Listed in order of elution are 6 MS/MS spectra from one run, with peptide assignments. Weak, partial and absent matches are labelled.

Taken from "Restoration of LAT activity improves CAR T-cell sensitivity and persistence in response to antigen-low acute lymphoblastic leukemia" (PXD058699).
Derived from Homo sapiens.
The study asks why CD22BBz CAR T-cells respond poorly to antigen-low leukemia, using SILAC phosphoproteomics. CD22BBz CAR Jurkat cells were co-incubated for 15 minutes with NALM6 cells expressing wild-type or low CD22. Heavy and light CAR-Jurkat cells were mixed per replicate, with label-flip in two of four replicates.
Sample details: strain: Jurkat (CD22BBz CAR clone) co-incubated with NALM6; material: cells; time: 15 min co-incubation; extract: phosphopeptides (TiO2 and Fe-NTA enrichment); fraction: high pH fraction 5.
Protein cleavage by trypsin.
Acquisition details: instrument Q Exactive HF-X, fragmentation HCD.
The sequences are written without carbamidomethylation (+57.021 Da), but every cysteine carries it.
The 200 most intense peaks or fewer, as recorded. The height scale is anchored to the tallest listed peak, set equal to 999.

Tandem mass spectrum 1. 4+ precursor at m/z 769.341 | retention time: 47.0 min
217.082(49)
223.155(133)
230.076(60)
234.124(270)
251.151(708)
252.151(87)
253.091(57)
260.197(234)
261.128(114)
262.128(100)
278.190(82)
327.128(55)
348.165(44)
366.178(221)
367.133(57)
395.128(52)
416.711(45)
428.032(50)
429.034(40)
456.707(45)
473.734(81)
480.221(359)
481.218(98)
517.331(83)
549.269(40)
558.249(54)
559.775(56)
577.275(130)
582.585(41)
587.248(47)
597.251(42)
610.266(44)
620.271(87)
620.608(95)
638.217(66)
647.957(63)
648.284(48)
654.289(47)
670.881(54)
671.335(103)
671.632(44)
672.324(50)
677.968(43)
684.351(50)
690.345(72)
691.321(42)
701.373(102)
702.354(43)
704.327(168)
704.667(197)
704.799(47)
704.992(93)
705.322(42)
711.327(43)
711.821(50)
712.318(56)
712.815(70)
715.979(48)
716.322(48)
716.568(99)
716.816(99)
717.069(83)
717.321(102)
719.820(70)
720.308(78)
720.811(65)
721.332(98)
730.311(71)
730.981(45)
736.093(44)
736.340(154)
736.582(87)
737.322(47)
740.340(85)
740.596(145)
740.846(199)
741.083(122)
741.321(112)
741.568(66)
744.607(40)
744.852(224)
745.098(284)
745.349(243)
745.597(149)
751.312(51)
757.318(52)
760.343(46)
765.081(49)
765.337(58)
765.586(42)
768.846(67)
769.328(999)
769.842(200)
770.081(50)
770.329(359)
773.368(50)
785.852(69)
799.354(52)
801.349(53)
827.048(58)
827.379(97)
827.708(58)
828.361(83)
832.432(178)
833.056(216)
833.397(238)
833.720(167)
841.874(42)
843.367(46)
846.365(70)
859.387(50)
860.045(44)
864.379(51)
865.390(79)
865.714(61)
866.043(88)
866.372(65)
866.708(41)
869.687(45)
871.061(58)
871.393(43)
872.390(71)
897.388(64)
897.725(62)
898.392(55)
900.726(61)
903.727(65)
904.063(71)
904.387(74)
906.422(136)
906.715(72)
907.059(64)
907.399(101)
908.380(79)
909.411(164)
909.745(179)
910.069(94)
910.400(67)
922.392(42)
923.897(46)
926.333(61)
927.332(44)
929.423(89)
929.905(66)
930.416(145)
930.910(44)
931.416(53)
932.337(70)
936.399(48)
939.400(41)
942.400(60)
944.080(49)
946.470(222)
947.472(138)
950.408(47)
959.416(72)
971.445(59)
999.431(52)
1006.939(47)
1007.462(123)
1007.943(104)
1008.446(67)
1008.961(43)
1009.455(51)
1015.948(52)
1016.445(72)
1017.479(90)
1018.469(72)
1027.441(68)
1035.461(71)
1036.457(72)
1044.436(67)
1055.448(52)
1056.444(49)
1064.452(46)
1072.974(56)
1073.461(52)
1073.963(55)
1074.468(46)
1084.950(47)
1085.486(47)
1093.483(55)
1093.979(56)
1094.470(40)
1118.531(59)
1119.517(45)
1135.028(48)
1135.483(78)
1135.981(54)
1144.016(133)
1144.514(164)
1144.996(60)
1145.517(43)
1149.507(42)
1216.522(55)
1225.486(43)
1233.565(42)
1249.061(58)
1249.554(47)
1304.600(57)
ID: LHDNPLTDENKEHEADTANMS[Phospho]DKELK
Assignment confidence: high
Calculated mass: 3073.3336 Da | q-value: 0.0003
Peak assignments: 217.08: int. TD, 223.16: a2, 230.08: int. DN, 251.15: b2, 252.15: b2 13C, 253.09: int. HD, 260.20: y2, 327.13: int. DNP, 348.17: b3-H2O, 366.18: b3, 367.13: int. HDN, 416.71: y7-H3PO4^2, 473.73: y8-H3PO4^2, 480.22: b4, 517.33: y4, 558.25: y9^2, 559.78: y10-H3PO4^2, 577.28: b5, 620.27: b16^3, 620.61: b16^3 13C, 690.35: b6, 701.37: y6-H3PO4, 717.32: y13-H3PO4^2, 744.85: precursor-H3PO4^4, 745.10: precursor-H3PO4^4 13C, 745.35: precursor-H3PO4^4 13C2, 745.60: precursor-H3PO4^4 13C3, 757.32: y13-H2O^2, 765.08: precursor-NH3^4, 765.34: precursor-NH3^4 13C, 765.59: precursor-NH3^4 13C2, 785.85: y14-H3PO4^2, 799.35: y6, 828.36: b14-NH3^2, 832.43: y7-H3PO4, 865.71: y22^3, 866.04: y22^3 13C, 866.37: y22^3 13C2, 866.71: y22^3 13C3, 872.39: b15^2, 903.73: y23^3, 904.06: y23^3 13C, 906.42: b8, 929.91: b16^2, 930.42: y7, 931.42: y7 13C, 946.47: y8-H3PO4, 947.47: y8-H3PO4 13C, 971.45: b17-H2O^2, 1006.94: b18-H2O^2, 1007.46: b18-NH3^2, 1015.95: b18^2, 1016.45: b18^2 13C, 1017.48: b9-H2O, 1035.46: b9, 1036.46: b9 13C, 1044.44: y8, 1064.45: b19-NH3^2, 1072.97: b19^2, 1084.95: y18^2, 1093.48: y19-H3PO4^2, 1093.98: y19-H3PO4^2 13C, 1118.53: y10-H3PO4, 1144.02: y20-H3PO4^2, 1144.51: y20-H3PO4^2 13C, 1149.51: b10, 1216.52: y10, 1233.57: y11-H3PO4, 1249.06: y22-H3PO4^2, 1249.55: y22-H3PO4^2 13C, 1304.60: y12-H3PO4

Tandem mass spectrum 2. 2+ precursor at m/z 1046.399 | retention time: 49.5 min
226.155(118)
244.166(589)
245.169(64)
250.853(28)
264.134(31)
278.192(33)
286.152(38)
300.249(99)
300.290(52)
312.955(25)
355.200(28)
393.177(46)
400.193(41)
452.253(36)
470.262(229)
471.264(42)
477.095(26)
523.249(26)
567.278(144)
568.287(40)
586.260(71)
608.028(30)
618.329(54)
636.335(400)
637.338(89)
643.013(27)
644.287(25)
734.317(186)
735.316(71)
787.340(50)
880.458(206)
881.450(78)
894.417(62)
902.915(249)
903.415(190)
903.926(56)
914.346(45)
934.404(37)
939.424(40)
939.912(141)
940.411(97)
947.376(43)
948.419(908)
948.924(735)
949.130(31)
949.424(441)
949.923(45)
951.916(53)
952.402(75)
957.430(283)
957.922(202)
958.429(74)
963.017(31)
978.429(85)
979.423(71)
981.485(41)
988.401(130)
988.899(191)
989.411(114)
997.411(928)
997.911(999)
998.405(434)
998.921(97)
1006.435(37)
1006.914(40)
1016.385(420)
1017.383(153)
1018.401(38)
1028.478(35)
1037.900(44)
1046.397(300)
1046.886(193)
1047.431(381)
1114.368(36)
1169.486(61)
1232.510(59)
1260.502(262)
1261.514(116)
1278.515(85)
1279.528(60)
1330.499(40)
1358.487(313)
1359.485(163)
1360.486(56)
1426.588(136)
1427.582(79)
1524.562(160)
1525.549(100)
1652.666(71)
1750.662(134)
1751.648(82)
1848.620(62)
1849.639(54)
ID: RENGEGGSCS[Phospho]PFPS[Phospho]PEPK
Assignment confidence: high
Calculated mass: 2090.7806 Da | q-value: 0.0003
Peak assignments: 226.16: y2-H2O, 244.17: y2, 245.17: y2 13C, 286.15: b2, 355.20: y3-H2O, 400.19: b3, 452.25: y4-H2O, 470.26: y4, 471.26: y4 13C, 586.26: b5, 636.34: y6-H3PO4, 637.34: y6-H3PO4 13C, 734.32: y6, 735.32: y6 13C, 787.34: b8, 880.46: y8-H3PO4, 947.38: b9, 978.43: y8, 997.41: precursor-H3PO4^2, 997.91: precursor-H3PO4^2 13C, 998.41: precursor-H3PO4^2 13C2, 1016.39: b10-H3PO4, 1017.38: b10-H3PO4 13C, 1037.90: precursor-NH3^2, 1046.40: precursor^2, 1114.37: b10, 1260.50: b12-H3PO4, 1261.51: b12-H3PO4 13C, 1330.50: a12, 1358.49: b12, 1359.49: b12 13C, 1360.49: b12 13C2, 1524.56: b14-H3PO4, 1750.66: b16-H3PO4, 1848.62: b16, 1849.64: b16 13C

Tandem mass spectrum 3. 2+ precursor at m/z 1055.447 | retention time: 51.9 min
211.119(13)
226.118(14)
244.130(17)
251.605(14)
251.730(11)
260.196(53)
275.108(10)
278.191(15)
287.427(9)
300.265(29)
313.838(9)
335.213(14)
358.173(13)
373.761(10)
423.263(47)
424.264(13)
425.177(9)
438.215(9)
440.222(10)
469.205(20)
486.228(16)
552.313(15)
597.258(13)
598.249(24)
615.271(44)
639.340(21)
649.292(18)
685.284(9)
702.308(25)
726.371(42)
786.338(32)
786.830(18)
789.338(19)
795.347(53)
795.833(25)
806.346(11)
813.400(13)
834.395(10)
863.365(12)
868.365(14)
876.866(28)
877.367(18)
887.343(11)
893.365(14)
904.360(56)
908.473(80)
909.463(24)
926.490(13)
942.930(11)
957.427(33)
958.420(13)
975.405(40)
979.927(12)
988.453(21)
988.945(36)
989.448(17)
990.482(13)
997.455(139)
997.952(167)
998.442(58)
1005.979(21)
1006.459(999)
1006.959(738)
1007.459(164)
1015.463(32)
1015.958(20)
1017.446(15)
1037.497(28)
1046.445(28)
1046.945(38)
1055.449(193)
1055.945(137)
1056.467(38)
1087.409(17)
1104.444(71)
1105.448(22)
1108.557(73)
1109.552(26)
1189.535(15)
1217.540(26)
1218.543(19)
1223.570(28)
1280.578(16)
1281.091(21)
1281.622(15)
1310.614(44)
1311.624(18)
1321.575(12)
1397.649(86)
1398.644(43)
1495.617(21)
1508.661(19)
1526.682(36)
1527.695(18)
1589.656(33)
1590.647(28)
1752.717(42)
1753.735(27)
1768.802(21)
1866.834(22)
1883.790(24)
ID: KDNQESSDAELS[Phospho]SSEYIK
Assignment confidence: fairly high
Runners-up: KDNQESSDAELSS[Phospho]SEYIK - very low
Calculated mass: 2108.8787 Da | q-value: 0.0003
Peak assignments (best match): 226.12: b2-H2O, 244.13: b2, 260.20: y2, 358.17: b3, 423.26: y3, 424.26: y3 13C, 469.21: b4-NH3, 486.23: b4, 552.31: y4, 597.26: b5-H2O, 598.25: b5-NH3, 615.27: b5, 639.34: y5, 685.28: b6-NH3, 702.31: b6, 726.37: y6, 789.34: b7, 795.35: b15-H3PO4^2, 868.37: y15-NH3^2, 876.87: y15^2, 877.37: y15^2 13C, 887.34: b8-NH3, 893.37: y7, 904.36: b8, 908.47: y8-H3PO4, 975.41: b9, 988.45: y8-H2O, 989.45: y8-H2O 13C, 1006.46: y8, 1007.46: y8 13C, 1037.50: y9-H3PO4, 1046.45: precursor-H2O^2, 1046.95: precursor-H2O^2 13C, 1055.45: precursor^2, 1055.95: precursor^2 13C, 1087.41: b10-NH3, 1104.44: b10, 1105.45: b10 13C, 1108.56: y10-H3PO4, 1109.55: y10-H3PO4 13C, 1189.54: a11, 1217.54: b11, 1218.54: b11 13C, 1223.57: y11-H3PO4, 1310.61: y12-H3PO4, 1311.62: y12-H3PO4 13C, 1321.58: y11, 1397.65: y13-H3PO4, 1398.64: y13-H3PO4 13C, 1495.62: y13, 1526.68: y14-H3PO4, 1527.70: y14-H3PO4 13C, 1589.66: b15-H3PO4, 1590.65: b15-H3PO4 13C, 1752.72: y15, 1753.74: y15 13C, 1768.80: y16-H3PO4, 1883.79: y17-H3PO4

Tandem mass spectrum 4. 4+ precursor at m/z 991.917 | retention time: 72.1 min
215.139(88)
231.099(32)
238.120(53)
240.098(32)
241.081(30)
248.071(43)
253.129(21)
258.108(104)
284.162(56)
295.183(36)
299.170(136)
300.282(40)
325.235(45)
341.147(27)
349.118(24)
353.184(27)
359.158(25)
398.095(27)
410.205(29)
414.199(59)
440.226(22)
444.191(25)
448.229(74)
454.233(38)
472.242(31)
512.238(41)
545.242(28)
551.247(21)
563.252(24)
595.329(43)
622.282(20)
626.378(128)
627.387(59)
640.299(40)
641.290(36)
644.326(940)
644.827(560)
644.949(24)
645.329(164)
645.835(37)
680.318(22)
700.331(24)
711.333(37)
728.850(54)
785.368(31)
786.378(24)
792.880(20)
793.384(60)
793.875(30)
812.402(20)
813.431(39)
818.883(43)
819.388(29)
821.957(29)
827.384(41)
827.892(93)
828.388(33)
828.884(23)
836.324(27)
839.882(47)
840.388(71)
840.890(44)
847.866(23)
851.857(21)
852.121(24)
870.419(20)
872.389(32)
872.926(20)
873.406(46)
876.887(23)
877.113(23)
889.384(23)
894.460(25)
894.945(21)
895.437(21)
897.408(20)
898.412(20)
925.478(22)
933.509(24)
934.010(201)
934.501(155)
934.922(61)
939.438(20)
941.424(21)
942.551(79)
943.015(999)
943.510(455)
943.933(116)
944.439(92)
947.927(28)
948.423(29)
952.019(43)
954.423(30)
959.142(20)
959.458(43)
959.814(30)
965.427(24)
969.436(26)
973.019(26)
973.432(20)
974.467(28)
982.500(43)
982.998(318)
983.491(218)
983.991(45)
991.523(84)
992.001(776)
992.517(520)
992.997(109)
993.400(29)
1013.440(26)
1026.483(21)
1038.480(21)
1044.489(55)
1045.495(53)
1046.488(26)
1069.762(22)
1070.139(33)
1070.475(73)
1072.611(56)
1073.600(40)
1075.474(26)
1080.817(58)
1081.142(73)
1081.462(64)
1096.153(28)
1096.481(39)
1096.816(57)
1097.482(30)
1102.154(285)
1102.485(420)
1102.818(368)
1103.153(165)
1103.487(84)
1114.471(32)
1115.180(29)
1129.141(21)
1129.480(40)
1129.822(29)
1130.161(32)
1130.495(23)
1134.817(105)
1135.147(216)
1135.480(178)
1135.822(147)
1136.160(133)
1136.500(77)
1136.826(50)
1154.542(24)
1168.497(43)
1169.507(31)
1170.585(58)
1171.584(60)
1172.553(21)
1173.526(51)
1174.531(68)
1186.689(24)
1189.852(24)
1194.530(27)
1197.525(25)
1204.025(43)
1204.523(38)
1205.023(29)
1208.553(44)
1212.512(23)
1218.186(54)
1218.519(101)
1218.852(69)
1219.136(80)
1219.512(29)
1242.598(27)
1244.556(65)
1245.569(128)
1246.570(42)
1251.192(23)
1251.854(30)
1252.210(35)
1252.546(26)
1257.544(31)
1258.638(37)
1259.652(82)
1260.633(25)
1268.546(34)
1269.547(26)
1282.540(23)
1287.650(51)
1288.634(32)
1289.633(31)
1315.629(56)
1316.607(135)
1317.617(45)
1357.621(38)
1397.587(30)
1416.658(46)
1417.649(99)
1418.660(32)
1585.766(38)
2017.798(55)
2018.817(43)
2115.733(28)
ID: LTSCTPGLEDEKEAS[Phospho]ENETDM[Oxidation]EDPREIQTDSWR
Assignment confidence: medium
Runners-up: LTSCT[Phospho]PGLEDEKEASENETDM[Oxidation]EDPREIQTDSWR - very low
Peak assignments (best match): 215.14: b2, 284.16: b3-H2O, 349.12: int. TSC, 444.19: b4-H2O, 448.23: y3, 472.24: int. EIQT, 512.24: int. PGLED, 545.24: b5-H2O, 563.25: b5, 644.33: y10^2, 644.83: y10^2 13C, 645.33: y10^2 13C2, 645.84: y10^2 13C3, 812.40: b8-H2O, 839.88: y13^2, 840.39: y13^2 13C, 840.89: y13^2 13C2, 897.41: y14^2, 947.93: y15^2, 948.42: y15^2 13C, 959.46: b9, 1134.82: b29^3, 1135.15: b29^3 13C, 1135.48: b29^3 13C2, 1135.82: b29^3 13C3, 1168.50: y29^3, 1204.03: y20-H3PO4^2, 1204.52: y20-H3PO4^2 13C, 1205.02: y20-H3PO4^2 13C2, 1268.55: y21-H3PO4^2, 1287.65: y10

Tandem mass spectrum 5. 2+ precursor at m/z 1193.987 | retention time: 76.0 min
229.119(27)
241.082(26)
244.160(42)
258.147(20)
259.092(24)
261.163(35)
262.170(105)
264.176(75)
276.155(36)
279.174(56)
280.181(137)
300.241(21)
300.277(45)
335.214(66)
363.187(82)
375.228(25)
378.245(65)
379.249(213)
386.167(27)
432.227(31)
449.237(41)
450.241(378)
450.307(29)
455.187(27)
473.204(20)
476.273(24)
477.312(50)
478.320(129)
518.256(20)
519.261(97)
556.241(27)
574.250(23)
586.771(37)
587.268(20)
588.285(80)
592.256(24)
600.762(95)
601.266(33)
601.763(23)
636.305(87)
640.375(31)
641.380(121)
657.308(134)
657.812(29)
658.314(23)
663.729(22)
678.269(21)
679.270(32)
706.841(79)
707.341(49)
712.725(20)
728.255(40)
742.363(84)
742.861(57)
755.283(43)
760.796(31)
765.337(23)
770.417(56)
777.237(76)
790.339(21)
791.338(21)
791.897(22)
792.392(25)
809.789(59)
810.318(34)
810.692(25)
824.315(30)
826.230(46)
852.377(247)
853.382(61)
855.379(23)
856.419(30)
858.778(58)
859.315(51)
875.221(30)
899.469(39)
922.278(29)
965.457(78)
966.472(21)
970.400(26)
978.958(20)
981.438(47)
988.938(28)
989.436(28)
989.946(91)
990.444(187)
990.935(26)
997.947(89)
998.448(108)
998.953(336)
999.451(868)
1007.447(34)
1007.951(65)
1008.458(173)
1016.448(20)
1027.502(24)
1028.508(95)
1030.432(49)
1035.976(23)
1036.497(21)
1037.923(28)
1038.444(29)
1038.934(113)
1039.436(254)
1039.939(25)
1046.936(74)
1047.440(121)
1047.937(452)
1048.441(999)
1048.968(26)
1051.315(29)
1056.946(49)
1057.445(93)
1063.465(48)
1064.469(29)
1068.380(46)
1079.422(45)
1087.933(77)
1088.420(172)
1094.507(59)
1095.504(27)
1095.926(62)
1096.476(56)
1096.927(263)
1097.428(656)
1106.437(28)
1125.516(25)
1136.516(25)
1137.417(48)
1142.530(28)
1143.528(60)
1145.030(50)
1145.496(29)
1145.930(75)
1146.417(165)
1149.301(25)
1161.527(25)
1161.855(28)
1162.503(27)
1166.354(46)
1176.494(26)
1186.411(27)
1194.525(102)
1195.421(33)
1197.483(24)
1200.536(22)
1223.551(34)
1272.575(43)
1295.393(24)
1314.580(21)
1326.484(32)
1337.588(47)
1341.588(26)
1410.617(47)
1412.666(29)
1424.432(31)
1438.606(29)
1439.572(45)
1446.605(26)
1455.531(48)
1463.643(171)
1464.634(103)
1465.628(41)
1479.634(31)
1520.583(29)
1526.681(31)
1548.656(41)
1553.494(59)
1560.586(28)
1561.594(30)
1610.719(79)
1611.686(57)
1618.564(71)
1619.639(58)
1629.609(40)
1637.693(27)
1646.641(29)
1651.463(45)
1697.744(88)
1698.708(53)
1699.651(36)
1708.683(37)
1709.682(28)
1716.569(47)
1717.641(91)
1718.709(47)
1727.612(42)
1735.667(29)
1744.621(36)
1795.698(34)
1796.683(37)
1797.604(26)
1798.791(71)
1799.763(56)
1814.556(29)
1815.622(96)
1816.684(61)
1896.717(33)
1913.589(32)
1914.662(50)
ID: SSTSGATSFGS[Phospho]NEEISECLSEK
Assignment confidence: medium
Runners-up: S[Phospho]STSGATSFGSNEEISECLSEK - very low
Peak assignments (best match): 258.15: y2-H2O, 276.16: y2, 363.19: y3, 473.20: b6-H2O, 476.27: y4, 574.25: b7-H2O, 592.26: b7, 636.31: y5, 765.34: y6, 852.38: y7, 853.38: y7 13C, 965.46: y8, 1007.45: y19-H3PO4^2, 1007.95: y19-H3PO4^2 13C, 1094.51: y9, 1095.50: y9 13C, 1146.42: b12-H2O, 1223.55: y10, 1337.59: y11, 1463.64: y13-H3PO4, 1464.63: y13-H3PO4 13C, 1465.63: y13-H3PO4 13C2, 1561.59: y13, 1610.72: y14-H3PO4, 1697.74: y15-H3PO4, 1708.68: y14, 1709.68: y14 13C, 1795.70: y15, 1798.79: y16-H3PO4

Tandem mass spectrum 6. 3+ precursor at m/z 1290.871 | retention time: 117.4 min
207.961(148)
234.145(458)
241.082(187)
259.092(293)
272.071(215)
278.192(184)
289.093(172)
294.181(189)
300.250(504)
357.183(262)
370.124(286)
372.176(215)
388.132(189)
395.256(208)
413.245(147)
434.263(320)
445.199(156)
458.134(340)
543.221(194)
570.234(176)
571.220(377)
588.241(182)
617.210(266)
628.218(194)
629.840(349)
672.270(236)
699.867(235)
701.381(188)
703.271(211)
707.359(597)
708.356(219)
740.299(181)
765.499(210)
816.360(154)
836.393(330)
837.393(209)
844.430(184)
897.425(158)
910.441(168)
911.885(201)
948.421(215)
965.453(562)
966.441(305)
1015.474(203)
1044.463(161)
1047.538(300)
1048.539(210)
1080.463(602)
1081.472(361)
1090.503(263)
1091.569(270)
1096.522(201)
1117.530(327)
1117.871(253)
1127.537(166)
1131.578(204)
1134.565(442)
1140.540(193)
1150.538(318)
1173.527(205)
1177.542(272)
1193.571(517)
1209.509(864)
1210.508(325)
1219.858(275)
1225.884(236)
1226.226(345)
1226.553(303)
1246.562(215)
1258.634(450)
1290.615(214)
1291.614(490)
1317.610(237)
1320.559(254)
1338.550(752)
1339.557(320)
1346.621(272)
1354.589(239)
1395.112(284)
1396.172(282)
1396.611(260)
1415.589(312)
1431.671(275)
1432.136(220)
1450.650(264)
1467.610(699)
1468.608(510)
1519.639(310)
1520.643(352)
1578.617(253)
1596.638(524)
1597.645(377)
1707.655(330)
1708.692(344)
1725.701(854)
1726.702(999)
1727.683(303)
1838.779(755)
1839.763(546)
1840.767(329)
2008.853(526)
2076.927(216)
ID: QCEGITS[Phospho]PEGSKS[Phospho]IVEGIIEEEEEDEEGSESISK
Assignment confidence: medium
Runners-up: QCEGITS[Phospho]PEGS[Phospho]KSIVEGIIEEEEEDEEGSESISK - very low
Peak assignments (best match): 234.15: y2, 241.08: int. EE-H2O, 259.09: int. EE, 272.07: b2-NH3, 289.09: b2, 370.12: int. EEE-H2O, 372.18: int. IEE, 388.13: int. EEE, 434.26: y4, 458.13: b4-NH3, 570.23: b5-H2O, 571.22: b5-NH3, 588.24: b5, 672.27: b6-NH3, 707.36: y7, 836.39: y8, 837.39: y8 13C, 948.42: y9-NH3, 965.45: y9, 1080.46: y10, 1081.47: y10 13C, 1209.51: y11, 1210.51: y11 13C, 1317.61: y24-H3PO4^2, 1320.56: y12-H2O, 1338.55: y12, 1339.56: y12 13C, 1395.11: y25^2, 1450.65: y26-H2O^2, 1467.61: y13, 1468.61: y13 13C, 1578.62: y14-H2O, 1596.64: y14, 1597.65: y14 13C, 1707.66: y15-H2O, 1725.70: y15, 1726.70: y15 13C, 1838.78: y16, 2008.85: y18